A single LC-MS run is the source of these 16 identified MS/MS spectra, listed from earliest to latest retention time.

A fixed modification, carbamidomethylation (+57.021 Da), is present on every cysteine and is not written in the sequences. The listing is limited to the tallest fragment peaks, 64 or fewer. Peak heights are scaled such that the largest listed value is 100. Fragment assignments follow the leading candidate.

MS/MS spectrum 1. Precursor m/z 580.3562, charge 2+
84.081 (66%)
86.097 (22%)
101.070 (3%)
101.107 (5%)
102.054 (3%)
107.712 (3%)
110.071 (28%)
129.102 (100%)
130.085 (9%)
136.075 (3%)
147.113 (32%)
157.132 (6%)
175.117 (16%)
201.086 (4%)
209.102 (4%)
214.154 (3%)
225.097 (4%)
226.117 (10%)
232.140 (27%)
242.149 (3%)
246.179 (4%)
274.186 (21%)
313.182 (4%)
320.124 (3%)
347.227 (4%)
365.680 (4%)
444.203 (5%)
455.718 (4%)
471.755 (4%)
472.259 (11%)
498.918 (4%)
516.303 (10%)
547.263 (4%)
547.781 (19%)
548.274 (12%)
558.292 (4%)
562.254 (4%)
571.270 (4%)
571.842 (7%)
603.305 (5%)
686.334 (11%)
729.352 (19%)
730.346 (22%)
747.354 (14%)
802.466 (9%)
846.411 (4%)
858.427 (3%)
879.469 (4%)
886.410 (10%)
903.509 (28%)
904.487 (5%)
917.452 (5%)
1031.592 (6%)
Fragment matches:
147.113,y1 +K
246.179,y2 +V
347.227,y3 +T
903.509,y8
1031.592,y9 +K
516.303,y9++
129.102,y1-H2O
130.085,y1-NH3
101.107,a1
571.842,precursor-NH3++
444.203,int(SDQI)
84.081,immonium K-NH3
86.097,immonium L/I
101.070,immonium Q
Candidates, best first:
1) KKSDQILTVK, 0.99
Error: +0.5 ppm; Bond coverage: 5 of 9; Organism: Nasonia vitripennis; Precursor neutral mass: 1158.698 Da

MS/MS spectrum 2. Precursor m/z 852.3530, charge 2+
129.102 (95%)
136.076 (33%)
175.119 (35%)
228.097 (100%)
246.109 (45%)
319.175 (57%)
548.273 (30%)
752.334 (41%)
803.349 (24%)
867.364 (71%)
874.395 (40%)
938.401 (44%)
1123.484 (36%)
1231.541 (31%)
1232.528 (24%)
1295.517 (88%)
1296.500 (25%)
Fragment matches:
175.119,y1 +R
319.175,y3 +GS
548.273,y6 +SAA
752.334,y8 +GM[Oxidation]
867.364,y9 +D
938.401,y10 +A
1123.484,y12 +GQ
1295.517,y14 +GD
246.109,b3 +SSA
228.097,b3-H2O
1296.500,b14-H2O
136.076,immonium Y
Candidates, best first:
1) SSAYGDGQADGM[Oxidation]SAAGSR, 0.99
Error: +3.6 ppm; Bond coverage: 9 of 17; Precursor neutral mass: 1702.691 Da

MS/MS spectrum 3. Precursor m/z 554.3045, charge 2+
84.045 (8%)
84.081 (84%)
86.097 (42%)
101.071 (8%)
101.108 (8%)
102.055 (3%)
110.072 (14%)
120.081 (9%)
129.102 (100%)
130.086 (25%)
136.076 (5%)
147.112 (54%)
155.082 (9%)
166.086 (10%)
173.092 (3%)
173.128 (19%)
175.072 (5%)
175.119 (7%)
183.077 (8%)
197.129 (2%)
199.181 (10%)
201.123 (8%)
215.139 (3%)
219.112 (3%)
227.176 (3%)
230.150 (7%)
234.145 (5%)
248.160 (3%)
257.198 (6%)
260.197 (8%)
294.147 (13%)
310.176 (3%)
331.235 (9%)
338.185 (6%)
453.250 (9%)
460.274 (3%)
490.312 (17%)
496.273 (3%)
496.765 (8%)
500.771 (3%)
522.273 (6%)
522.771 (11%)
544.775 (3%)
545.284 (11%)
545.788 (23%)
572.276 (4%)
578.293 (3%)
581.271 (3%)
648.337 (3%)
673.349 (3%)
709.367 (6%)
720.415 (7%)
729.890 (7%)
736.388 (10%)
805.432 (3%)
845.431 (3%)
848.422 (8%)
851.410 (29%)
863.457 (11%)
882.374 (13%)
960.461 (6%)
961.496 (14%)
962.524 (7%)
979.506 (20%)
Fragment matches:
147.112,y1 +K
260.197,y2 +L
331.235,y3 +A
460.274,y4 +E
736.388,y6 +FE
851.410,y7 +D
979.506,y8 +K
257.198,b2 +KK
648.337,b5 +DFE
848.422,b7 +EA
961.496,b8 +L
129.102,y1-H2O
130.086,y1-NH3
101.108,a1
545.788,precursor-NH3++
84.045,immonium E-H2O
84.081,immonium K-NH3
86.097,immonium L/I
102.055,immonium E
120.081,immonium F
Candidates, best first:
1) KKDFEEALK, 0.99
Error: -2.5 ppm; Bond coverage: 7 of 8; Organism: Nasonia vitripennis; Precursor neutral mass: 1106.594 Da

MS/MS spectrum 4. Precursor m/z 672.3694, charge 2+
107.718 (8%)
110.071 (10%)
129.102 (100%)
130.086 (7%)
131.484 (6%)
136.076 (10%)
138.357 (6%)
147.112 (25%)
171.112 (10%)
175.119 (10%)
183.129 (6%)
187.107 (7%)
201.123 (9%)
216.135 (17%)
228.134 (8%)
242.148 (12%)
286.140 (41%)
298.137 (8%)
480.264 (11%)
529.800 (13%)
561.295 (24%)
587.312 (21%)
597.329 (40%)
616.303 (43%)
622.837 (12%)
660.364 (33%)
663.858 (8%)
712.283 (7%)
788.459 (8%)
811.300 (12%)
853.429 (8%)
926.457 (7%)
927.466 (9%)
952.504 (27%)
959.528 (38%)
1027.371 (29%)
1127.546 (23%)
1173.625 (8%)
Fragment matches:
175.119,y1 +R
561.295,y5
660.364,y6 +V
788.459,y7 +K
959.528,y9 +GN
480.264,y9++
529.800,y10++ +V
1173.625,y11 +D
587.312,y11++
622.837,y12++ +A
171.112,b2 +VA
286.140,b3 +D
663.858,precursor-NH3++
Candidates, best first:
1) VADVGNKVTSTPR, 0.99
Error: +2.8 ppm; Bond coverage: 8 of 12; Organism: Nasonia vitripennis; Precursor neutral mass: 1342.724 Da

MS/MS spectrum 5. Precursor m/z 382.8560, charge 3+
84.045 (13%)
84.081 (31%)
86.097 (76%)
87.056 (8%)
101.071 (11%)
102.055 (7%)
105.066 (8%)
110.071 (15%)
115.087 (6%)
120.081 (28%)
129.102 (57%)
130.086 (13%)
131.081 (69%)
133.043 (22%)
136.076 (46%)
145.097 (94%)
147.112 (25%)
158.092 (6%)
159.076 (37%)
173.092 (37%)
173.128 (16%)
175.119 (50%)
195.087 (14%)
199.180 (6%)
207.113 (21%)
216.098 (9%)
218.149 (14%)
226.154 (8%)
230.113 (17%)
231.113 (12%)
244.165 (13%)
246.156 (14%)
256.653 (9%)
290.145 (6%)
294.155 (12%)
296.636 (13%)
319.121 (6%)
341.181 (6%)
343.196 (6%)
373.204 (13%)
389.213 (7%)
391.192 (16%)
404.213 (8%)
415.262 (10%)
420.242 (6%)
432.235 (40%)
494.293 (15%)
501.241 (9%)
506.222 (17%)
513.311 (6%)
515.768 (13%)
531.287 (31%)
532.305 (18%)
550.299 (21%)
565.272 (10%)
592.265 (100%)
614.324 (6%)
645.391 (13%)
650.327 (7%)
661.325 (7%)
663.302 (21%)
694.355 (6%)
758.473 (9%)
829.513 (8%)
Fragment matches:
175.119,y1 +R
391.192,y3 +SE
506.222,y4 +D
294.155,b3 +VGH
158.092,y1-NH3
129.102,a2
84.045,immonium E-H2O
102.055,immonium E
110.071,immonium H
120.081,immonium F
Candidates, best first:
1) VGHVFTDSER, 0.90
Error: -0.3 ppm; Bond coverage: 4 of 9; Organism: Nasonia vitripennis; Precursor neutral mass: 1145.546 Da

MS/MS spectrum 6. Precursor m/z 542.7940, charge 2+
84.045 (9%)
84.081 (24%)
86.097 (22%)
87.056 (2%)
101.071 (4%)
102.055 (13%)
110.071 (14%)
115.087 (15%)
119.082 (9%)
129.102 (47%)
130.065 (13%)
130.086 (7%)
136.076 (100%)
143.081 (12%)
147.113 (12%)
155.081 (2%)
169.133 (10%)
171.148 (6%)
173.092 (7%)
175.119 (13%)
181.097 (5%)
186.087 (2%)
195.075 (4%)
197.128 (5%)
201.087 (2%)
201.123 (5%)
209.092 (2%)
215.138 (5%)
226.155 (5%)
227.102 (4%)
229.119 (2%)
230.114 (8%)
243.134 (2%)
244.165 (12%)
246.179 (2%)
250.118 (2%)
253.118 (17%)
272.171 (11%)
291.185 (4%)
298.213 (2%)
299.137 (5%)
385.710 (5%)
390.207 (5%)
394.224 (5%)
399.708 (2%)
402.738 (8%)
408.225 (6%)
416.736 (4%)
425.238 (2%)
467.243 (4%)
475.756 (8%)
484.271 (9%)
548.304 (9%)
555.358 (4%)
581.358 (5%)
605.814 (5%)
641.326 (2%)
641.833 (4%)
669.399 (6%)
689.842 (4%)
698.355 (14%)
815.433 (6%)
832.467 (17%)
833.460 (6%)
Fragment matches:
253.118,y2 +YA
555.358,b5
669.399,b6 +N
832.467,b7 +Y
416.736,b7++
815.433,b7-NH3
408.225,b7-NH3++
84.081,immonium K-NH3
86.097,immonium L/I
87.056,immonium N
136.076,immonium Y
Candidates, best first:
1) KKANLNYYA, 0.90
Error: +2.0 ppm; Bond coverage: 3 of 8; Organism: Nasonia vitripennis; Precursor neutral mass: 1083.573 Da

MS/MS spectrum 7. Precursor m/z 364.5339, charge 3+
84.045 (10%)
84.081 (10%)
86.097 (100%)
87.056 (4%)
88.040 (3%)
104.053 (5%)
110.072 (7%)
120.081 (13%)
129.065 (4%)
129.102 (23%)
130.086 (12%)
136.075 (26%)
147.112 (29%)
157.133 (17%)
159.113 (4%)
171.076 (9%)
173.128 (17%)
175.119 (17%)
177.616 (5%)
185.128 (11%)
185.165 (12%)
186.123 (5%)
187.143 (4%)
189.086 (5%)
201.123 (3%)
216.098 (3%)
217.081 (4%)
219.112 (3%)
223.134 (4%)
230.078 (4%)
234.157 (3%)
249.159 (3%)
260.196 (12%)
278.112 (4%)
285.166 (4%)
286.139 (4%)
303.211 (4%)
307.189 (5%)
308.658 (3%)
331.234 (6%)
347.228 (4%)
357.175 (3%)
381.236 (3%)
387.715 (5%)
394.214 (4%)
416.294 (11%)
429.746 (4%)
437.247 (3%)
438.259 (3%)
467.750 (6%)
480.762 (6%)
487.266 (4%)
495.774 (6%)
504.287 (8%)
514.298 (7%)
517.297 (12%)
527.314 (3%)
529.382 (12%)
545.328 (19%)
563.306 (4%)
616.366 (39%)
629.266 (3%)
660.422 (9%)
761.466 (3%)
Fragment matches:
175.119,y1 +R
303.211,y2 +K
416.294,y3 +L
529.382,y4 +L
660.422,y5 +M
761.466,y6 +T
381.236,y6++
438.259,y7++ +N
495.774,y8++ +D
217.081,b2 +TD
429.746,y7-NH3++
487.266,y8-NH3++
189.086,a2
84.081,immonium K-NH3
86.097,immonium L/I
87.056,immonium N
88.040,immonium D
104.053,immonium M
Candidates, best first:
1) TDNTMLLKR, 0.99
Error: -0.6 ppm; Bond coverage: 8 of 8; Organism: Nasonia vitripennis; Precursor neutral mass: 1090.580 Da

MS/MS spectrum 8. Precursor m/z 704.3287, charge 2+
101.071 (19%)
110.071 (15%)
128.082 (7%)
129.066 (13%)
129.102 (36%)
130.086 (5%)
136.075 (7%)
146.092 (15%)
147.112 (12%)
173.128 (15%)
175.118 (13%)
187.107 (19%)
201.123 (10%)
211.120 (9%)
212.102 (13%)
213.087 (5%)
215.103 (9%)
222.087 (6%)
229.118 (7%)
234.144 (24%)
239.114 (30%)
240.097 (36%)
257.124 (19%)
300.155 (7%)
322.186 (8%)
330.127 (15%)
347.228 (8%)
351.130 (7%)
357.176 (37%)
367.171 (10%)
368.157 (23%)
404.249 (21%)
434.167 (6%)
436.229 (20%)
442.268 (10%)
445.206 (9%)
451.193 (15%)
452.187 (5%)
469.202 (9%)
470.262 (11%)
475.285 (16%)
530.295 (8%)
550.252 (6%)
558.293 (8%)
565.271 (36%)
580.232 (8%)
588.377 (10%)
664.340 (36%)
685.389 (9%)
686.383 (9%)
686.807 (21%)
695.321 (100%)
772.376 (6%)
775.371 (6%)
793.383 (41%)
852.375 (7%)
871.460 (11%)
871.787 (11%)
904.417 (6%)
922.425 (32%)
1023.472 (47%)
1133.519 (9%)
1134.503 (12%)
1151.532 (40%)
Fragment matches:
175.118,y1 +R
322.186,y2 +F
436.229,y3 +N
565.271,y4 +E
664.340,y5 +V
793.383,y6 +E
922.425,y7 +E
1023.472,y8 +T
1151.532,y9 +Q
257.124,b2 +QQ
775.371,y6-H2O
904.417,y7-H2O
1133.519,y9-H2O
1134.503,y9-NH3
239.114,b2-H2O
240.097,b2-NH3
367.171,b3-H2O
368.157,b3-NH3
469.202,b4-NH3
101.071,a1
695.321,precursor-H2O++
201.123,int(EV-CO)
229.118,int(EV)
Candidates, best first:
1) QQQTEEVENFR, 0.99
Error: +0.2 ppm; Bond coverage: 9 of 10; Organism: Nasonia vitripennis; Precursor neutral mass: 1406.643 Da

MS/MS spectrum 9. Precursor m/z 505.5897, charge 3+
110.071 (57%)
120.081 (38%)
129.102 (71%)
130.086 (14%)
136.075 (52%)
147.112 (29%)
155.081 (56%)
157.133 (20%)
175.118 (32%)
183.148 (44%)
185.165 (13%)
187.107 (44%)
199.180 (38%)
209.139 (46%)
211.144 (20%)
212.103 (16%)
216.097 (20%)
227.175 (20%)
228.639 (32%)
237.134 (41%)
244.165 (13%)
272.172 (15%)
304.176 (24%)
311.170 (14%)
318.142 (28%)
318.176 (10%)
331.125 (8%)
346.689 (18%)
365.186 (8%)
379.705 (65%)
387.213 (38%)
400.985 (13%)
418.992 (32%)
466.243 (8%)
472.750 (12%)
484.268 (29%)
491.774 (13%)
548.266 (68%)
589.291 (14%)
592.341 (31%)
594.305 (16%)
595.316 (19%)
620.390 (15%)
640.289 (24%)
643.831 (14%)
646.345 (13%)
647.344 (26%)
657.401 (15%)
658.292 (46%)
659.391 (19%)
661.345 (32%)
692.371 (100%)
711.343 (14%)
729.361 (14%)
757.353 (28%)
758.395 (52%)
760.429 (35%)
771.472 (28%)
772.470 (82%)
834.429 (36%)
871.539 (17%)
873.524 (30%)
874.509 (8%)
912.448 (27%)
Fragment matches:
147.112,y1 +K
318.176,y3 +NG
548.266,y5 +TE
661.345,y6 +I
758.395,y7 +P
379.705,y7++
658.292,b7
129.102,y1-H2O
130.086,y1-NH3
187.107,y2-NH3
594.305,y12-H2O++
155.081,b2-H2O
110.071,immonium H
120.081,immonium F
Candidates, best first:
1) ATHGFSGVPITENGK, 0.90
Error: -3.5 ppm; Bond coverage: 6 of 14; Organism: Nasonia vitripennis; Precursor neutral mass: 1513.747 Da

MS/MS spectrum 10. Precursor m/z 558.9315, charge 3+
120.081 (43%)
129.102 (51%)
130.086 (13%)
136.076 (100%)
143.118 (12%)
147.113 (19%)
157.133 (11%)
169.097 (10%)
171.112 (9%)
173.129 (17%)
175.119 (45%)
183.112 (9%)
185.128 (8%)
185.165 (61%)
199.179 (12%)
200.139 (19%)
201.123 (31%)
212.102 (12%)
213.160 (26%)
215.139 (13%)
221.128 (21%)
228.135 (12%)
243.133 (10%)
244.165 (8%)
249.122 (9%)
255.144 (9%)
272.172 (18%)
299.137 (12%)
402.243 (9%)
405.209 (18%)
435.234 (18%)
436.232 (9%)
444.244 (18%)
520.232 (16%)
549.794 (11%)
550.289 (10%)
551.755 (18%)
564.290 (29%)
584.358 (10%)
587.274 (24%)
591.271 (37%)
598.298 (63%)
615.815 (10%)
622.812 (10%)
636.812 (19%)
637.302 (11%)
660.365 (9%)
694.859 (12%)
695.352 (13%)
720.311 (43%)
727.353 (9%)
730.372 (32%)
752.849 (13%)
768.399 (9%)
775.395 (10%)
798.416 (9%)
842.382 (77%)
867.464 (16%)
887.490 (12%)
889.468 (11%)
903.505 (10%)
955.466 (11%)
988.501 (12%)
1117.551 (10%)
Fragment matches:
175.119,y1 +R
405.209,y3 +TE
520.232,y4 +D
591.271,y5 +A
720.311,y6 +E
564.290,b4
727.353,b5 +Y
842.382,b6 +D
955.466,b7 +I
120.081,immonium F
136.076,immonium Y
Candidates, best first:
1) RFPYYDIEADTER, 0.99
Error: +2.5 ppm; Bond coverage: 8 of 12; Precursor neutral mass: 1673.773 Da

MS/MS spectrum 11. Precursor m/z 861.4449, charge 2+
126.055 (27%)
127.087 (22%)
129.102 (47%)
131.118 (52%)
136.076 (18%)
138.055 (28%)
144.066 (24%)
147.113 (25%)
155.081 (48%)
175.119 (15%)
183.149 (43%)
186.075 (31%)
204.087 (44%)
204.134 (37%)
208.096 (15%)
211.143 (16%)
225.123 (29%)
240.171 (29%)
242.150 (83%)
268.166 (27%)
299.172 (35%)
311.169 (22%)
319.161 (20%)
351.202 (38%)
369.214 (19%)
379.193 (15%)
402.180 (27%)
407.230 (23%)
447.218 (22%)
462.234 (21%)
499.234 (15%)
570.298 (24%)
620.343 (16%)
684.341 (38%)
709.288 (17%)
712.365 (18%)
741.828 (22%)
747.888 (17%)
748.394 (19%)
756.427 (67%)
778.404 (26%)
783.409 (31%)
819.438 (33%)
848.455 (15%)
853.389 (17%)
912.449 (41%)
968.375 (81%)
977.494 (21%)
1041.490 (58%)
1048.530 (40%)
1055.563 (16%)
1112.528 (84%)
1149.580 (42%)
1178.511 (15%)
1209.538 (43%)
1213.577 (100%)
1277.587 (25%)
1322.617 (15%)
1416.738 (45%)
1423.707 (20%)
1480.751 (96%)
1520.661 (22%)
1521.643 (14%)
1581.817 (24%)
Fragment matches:
147.113,y1 +K
407.230,y3 +M[Oxidation]L
570.298,y4 +Y
684.341,y5 +N
783.409,y6 +V
912.449,y7 +E
1041.490,y8 +E
1112.528,y9 +A
1213.577,y10 +T
1423.707,y12 +PI
712.365,y12++
1480.751,y13 +G
242.150,b2 +LQ
299.172,b3 +G
129.102,y1-H2O
620.343,y5-CH4SO
848.455,y7-CH4SO
977.494,y8-CH4SO
1048.530,y9-CH4SO
1149.580,y10-CH4SO
1416.738,y13-CH4SO
225.123,b2-NH3
379.193,b4-NH3
268.166,int(GPI)
369.214,int(GPIT)
136.076,immonium Y
Candidates, best first:
1) LQGPITAEEVNYM[Oxidation]LK, 0.99
Error: +2.7 ppm; Bond coverage: 11 of 14; Organism: Nasonia vitripennis; Precursor neutral mass: 1720.875 Da

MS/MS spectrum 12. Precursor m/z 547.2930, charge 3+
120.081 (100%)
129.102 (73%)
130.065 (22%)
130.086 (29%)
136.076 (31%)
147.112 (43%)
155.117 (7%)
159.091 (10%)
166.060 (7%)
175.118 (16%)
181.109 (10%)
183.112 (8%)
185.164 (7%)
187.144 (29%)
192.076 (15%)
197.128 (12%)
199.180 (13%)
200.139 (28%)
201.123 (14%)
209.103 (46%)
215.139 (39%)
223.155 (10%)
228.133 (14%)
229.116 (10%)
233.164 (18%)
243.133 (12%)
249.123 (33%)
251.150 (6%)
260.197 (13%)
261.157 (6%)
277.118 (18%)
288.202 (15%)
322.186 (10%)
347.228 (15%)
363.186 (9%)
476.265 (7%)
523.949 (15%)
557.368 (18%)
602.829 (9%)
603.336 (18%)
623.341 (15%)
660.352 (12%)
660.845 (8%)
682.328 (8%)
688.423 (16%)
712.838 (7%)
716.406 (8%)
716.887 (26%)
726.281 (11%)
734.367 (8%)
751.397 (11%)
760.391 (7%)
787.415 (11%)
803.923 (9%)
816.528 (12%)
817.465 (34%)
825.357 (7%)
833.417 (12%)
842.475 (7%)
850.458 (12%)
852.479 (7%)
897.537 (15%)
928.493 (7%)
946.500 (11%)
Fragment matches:
147.112,y1 +K
260.197,y2 +L
347.228,y3 +S
557.368,y5 +PL
787.415,y7 +DD
129.102,y1-H2O
130.086,y1-NH3
682.328,b12-NH3++
120.081,immonium F
136.076,immonium Y
Candidates, best first:
1) YKFIETADDPLSLK, 0.90
Error: +4.1 ppm; Bond coverage: 5 of 13; Organism: Nasonia vitripennis; Precursor neutral mass: 1638.857 Da

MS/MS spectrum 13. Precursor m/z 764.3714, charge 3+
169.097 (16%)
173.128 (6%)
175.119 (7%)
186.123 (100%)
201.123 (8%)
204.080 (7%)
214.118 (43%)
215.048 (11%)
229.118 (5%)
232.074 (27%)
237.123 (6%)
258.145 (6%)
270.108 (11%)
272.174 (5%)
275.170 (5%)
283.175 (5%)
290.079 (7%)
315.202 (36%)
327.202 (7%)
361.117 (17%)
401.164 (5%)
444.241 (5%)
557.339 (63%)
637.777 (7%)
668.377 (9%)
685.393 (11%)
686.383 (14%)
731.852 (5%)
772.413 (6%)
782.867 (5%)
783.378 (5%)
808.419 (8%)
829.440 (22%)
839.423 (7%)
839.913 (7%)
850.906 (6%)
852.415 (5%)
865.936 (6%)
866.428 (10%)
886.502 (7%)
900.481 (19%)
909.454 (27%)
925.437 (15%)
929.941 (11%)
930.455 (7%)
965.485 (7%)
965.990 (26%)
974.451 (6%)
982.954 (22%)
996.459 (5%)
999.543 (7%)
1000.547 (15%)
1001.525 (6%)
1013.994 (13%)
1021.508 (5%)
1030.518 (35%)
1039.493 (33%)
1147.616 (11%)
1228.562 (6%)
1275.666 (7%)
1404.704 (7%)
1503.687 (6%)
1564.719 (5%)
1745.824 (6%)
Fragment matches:
315.202,y3 +PAK
444.241,y4 +E
685.393,y7 +GAL
772.413,y8 +S
829.440,y9 +G
900.481,y10 +A
999.543,y11 +V
808.419,y16++
865.936,y17++ +D
909.454,y18++ +S
965.990,y19++ +L
1030.518,y20++ +E
232.074,b2 +AC
361.117,b3 +E
201.123,y2-NH3
1021.508,y20-H2O++
637.777,b11-H2O++
204.080,a2
169.097,int(PA)
290.079,int(CE)
Candidates, best first:
1) ACELSDMDRLTVAGSGALEPAK, 0.99
Error: -0.4 ppm; Bond coverage: 12 of 21; Organism: Nasonia vitripennis; Precursor neutral mass: 2290.092 Da
Probably mixed in: NVIDGDLCEQFNSIEPGKQK, 3+, precursor 764.37. Ions: b2 214.118, y2 275.170, b3 327.202, y5 557.339, y6 686.383, y8 886.502, y11 1275.666, y12 1404.704

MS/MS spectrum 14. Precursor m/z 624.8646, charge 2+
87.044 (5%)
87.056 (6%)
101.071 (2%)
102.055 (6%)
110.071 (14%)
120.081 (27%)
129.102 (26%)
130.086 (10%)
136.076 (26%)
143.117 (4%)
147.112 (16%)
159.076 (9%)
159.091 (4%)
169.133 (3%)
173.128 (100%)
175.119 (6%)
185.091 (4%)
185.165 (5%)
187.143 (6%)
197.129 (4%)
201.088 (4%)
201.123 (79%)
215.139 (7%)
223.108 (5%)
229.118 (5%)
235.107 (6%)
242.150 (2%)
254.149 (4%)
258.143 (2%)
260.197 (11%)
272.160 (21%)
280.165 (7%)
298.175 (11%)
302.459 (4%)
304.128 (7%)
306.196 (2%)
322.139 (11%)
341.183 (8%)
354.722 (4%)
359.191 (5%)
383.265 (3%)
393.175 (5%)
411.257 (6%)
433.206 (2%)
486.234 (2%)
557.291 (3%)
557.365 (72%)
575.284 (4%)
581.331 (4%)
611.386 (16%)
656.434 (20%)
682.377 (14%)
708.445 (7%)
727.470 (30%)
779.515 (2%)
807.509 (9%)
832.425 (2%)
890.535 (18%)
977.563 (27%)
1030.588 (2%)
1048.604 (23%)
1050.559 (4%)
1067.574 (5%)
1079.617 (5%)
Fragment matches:
147.112,y1 +K
260.197,y2 +L
557.365,y5 +PSI
656.434,y6 +V
727.470,y7 +A
890.535,y8 +Y
977.563,y9 +S
1048.604,y10 +A
201.123,b2 +SL
272.160,b3 +A
359.191,b4 +S
129.102,y1-H2O
130.086,y1-NH3
1030.588,y10-H2O
254.149,b3-H2O
341.183,b4-H2O
575.284,b6-H2O
173.128,a2
159.076,int(AS)
169.133,int(VP-CO)
185.091,int(PS)
197.129,int(VP)
235.107,int(YA)
280.165,int(PSI-H2O)
298.175,int(PSI)
304.128,int(ASY-H2O)
322.139,int(ASY)
393.175,int(ASYA)
411.257,int(PSIL)
136.076,immonium Y
Candidates, best first:
1) SLASYAVPSILK, 0.99
Error: +1.7 ppm; Bond coverage: 8 of 11; Organism: Nasonia vitripennis; Precursor neutral mass: 1247.715 Da
Probably mixed in: ILRLDPVTGNITSAYLK, 3+, precursor 625.36. Ions: y5 581.331, b5 611.386, y6 682.377, b7 807.509, y10 1067.574, b10 1079.617

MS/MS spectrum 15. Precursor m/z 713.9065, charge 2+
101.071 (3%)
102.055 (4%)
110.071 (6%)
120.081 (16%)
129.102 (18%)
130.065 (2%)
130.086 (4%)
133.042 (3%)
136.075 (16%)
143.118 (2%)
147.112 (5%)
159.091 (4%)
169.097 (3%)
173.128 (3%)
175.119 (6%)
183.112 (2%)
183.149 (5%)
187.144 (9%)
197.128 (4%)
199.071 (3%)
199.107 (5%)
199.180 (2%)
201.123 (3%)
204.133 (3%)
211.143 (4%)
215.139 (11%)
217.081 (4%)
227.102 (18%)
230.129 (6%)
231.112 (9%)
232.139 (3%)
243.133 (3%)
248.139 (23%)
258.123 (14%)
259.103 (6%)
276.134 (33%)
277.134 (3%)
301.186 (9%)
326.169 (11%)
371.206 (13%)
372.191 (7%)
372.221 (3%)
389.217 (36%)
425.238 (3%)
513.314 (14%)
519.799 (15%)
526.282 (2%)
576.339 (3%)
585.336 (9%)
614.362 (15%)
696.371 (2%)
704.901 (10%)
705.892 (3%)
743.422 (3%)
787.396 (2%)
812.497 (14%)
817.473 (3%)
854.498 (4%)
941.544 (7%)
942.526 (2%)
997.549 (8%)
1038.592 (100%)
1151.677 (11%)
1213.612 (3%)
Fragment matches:
175.119,y1 +R
232.139,y2 +G
513.314,y5 +PAI
614.362,y6 +T
812.497,y8 +VV
941.544,y9 +E
1038.592,y10 +P
519.799,y10++
1151.677,y11 +L
576.339,y11++
276.134,b2 +QF
389.217,b3 +L
258.123,b2-H2O
371.206,b3-H2O
372.191,b3-NH3
696.371,b6-H2O
101.071,a1
248.139,a2
704.901,precursor-H2O++
169.097,int(PA)
173.128,int(VT-CO)
183.112,int(VT-H2O)
183.149,int(LP-CO)
199.107,int(TP)
201.123,int(VT)
211.143,int(LP)
227.102,int(PE)
326.169,int(PEV)
425.238,int(PEVV)
102.055,immonium E
120.081,immonium F
Candidates, best first:
1) QFLPEVVTPAIGR, 0.99
Error: +0.3 ppm; Bond coverage: 8 of 12; Organism: Nasonia vitripennis; Precursor neutral mass: 1425.798 Da

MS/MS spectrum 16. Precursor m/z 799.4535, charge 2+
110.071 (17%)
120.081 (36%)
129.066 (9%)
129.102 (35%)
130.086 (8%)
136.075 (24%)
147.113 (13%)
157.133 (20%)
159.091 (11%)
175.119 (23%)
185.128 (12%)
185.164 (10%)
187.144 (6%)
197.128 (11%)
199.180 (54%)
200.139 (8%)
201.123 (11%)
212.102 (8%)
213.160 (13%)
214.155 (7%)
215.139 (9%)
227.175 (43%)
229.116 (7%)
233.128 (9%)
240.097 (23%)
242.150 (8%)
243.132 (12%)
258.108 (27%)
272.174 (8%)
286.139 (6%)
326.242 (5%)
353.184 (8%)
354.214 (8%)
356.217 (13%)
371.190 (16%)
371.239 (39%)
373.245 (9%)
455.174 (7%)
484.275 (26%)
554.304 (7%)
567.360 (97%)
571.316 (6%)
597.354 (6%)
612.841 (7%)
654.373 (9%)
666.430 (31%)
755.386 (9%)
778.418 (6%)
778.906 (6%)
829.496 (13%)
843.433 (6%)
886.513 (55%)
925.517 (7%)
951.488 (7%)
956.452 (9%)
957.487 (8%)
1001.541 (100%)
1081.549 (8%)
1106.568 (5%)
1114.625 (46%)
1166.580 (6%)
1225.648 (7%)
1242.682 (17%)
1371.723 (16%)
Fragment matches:
175.119,y1 +R
371.239,y3 +PV
567.360,y5 +PV
666.430,y6 +V
829.496,y7 +Y
886.513,y8 +G
1001.541,y9 +D
1114.625,y10 +I
1242.682,y11 +Q
1371.723,y12 +E
227.175,b2 +LL
356.217,b3 +E
484.275,b4 +Q
597.354,b5 +I
354.214,y3-NH3
1225.648,y11-NH3
612.841,y11-H2O++
199.180,a2
197.128,int(VP)
201.123,int(ID-CO)
214.155,int(QI-CO)
215.139,int(LE-CO)
229.116,int(ID)
240.097,int(EQ-H2O)
242.150,int(QI)
243.132,int(LE)
258.108,int(EQ)
286.139,int(IDG)
353.184,int(LEQ-H2O)
371.190,int(LEQ)
136.075,immonium Y
Candidates, best first:
1) LLEQIDGYVPVPVR, 0.99
Error: +3.1 ppm; Bond coverage: 10 of 13; Organism: Nasonia vitripennis; Precursor neutral mass: 1596.892 Da

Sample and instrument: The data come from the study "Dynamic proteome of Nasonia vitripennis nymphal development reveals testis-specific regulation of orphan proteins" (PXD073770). The material is from Nasonia vitripennis. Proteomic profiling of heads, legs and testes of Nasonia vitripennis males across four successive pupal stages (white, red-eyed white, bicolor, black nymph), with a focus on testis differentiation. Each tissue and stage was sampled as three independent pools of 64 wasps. The protein sample was treated with trypsin for digestion. Acquired on Q Exactive HF.